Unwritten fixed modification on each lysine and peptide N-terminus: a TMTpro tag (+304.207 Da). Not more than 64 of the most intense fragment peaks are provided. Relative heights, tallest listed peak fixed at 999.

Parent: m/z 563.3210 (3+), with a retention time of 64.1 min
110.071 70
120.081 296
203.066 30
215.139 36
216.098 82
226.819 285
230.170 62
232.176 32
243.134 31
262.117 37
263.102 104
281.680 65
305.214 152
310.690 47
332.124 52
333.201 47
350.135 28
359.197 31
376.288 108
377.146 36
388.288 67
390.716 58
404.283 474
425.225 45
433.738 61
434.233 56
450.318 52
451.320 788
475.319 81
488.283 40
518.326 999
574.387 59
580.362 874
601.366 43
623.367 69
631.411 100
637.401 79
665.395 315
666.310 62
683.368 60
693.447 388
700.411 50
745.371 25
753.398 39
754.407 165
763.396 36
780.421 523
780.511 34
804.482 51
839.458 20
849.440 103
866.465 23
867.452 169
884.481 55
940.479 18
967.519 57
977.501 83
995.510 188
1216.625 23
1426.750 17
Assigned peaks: 451.320 = y(1)+ +K; 580.362 = y(2)+ +E; 693.447 = y(3)+ +L; 404.283 = b(1)+ +V; 518.326 = b(2)+ +N; 665.395 = b(3)+ +F; 780.421 = b(4)+ +D; 867.452 = b(5)+ +S; 995.510 = b(6)+ +Q; 281.680 = y(2)-H2O++; 804.482 = y(4)-NH3+; 763.396 = b(4)-NH3+; 849.440 = b(5)-H2O+; 977.501 = b(6)-H2O+; 376.288 = a(1)+; 637.401 = a(3)+; 839.458 = a(5)+; 967.519 = a(6)+; 203.066 = internal-DS; 215.139 = internal-LE-CO; 216.098 = internal-SQ; 243.134 = internal-LE; 262.117 = internal-NF; 263.102 = internal-FD; 332.124 = internal-FDS-H2O; 350.135 = internal-FDS; 377.146 = internal-NFD; 120.081 = Imm-F; 305.214 = whole tag
Candidates:
- VNFDSQLEK, confident
Modified residues: only the fixed ones; Monoisotopic mass: 1686.9438 Da; Error: -1.5 ppm; Bond coverage: 8 of 8; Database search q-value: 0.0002; Stretches of unproven order: none
Probable second peptide in the scan: VAVGVNNQLELAR, 3+, precursor 563.00. Ions: 475.319 = b(2)+; 488.283 = y(4)+; 574.387 = b(3)+; 601.366 = y(5)+; 631.411 = b(4)+

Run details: Proteolytic enzyme: trypsin. Which instrument? Orbitrap Fusion Lumos.